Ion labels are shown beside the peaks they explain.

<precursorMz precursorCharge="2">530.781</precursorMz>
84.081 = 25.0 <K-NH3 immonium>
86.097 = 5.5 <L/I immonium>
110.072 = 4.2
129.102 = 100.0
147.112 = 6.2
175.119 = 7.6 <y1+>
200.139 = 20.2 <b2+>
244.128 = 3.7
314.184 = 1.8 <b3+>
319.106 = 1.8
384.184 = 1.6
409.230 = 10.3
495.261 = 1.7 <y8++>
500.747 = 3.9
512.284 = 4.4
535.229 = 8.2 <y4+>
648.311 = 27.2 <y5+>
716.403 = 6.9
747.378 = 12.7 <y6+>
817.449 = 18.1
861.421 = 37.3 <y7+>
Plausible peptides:
1. AKNVIEAC[+57.0215]R, confident
PTMs: carbamidomethylation on C8
Chemical formula: C43H77N15O14S
Calculated mass: 1059.5495 Da
Protein: Endonuclease III (nth, Q88NW2)
Location: 86-94
Taxon: Pseudomonas putida
Observed mass: 1059.547 Da
Order not shown by the fragments: E6-C8

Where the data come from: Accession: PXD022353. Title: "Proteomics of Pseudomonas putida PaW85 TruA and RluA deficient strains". Biological source: Pseudomonas putida KT2440. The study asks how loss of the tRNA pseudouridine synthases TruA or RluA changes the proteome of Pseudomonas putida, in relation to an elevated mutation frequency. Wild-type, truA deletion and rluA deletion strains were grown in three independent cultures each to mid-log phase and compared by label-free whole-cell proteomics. Digestion enzyme: trypsin. Acquisition instrument: LTQ Orbitrap XL.